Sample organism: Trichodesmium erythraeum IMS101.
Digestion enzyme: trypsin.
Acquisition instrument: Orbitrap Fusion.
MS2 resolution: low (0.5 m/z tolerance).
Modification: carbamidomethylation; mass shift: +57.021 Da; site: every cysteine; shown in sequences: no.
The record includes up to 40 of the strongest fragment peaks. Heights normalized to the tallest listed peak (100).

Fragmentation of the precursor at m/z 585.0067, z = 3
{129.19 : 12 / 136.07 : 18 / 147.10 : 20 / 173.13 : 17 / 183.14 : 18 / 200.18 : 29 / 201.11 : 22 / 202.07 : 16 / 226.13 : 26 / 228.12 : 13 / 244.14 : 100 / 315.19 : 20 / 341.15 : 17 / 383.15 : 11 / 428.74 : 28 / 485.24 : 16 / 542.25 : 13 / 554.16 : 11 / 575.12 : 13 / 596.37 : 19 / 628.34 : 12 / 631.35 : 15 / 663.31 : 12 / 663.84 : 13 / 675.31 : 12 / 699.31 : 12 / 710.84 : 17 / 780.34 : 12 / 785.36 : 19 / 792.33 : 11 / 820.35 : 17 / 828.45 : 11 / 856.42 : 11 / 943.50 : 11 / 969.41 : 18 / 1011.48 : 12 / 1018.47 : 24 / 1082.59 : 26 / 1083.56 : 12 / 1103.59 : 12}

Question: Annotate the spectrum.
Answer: y1 +K = 147.10; y2 +P = 244.14; y9 = 1082.59; y11^2+ +GD = 628.34; y12^2+ +A = 663.84; y15^2+ +SNL = 820.35; b3 +LSN = 315.19; b13^2+ = 699.31; y2-H2O = 226.13; b2-H2O = 183.14; a2 = 173.13; y9 isotope = 1083.56

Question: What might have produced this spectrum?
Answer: LSNLAGDRPVIM[+15.9949]LIPK [high, 99%]

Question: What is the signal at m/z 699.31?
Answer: The peak at m/z 699.31 is the ion b13^2+, which here means the first 13 residues (LSNLAGDRPVIML), charge 2+.

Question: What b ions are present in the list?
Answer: b3 and b13.

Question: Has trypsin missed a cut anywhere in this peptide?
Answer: It has none.